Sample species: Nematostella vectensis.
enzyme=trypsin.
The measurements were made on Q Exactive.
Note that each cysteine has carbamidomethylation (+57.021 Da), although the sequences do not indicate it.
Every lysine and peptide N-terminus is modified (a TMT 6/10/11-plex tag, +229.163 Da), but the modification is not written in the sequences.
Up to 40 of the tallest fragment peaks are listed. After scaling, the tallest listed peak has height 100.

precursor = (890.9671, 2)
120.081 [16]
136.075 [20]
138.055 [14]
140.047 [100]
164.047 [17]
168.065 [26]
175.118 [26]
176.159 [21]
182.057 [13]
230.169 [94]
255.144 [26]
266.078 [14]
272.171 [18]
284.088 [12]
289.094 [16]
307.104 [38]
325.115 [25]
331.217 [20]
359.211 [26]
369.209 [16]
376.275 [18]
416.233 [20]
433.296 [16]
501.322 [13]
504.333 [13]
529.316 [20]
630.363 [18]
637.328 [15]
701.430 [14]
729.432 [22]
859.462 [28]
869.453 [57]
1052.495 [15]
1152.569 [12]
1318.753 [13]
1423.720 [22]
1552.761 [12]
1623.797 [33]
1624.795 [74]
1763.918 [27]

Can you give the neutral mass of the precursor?
1779.920 Da, which is the difference m/z − 1.00728 multiplied by 2.

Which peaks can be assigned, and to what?
m/z 230.169: whole tag
m/z 175.118: y1
m/z 359.211: b1
m/z 255.144: y2-17
m/z 729.432: b5
m/z 136.075: imm. Y
m/z 331.217: a1
m/z 529.316: b3
m/z 416.233: b2
m/z 272.171: y2
m/z 630.363: b4
m/z 1052.495: y9
m/z 637.328: y5
m/z 501.322: a3

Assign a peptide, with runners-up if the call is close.
EGLTVTGQETYTPR, 0.99

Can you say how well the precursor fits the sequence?
-0.5 ppm, based on a calculated m/z of 890.9676.

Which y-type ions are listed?
y1, y2, y5 and y9.

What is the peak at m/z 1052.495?
m/z 1052.495 is due to y9, that is, the last 9 residues (TGQETYTPR), charge 1+.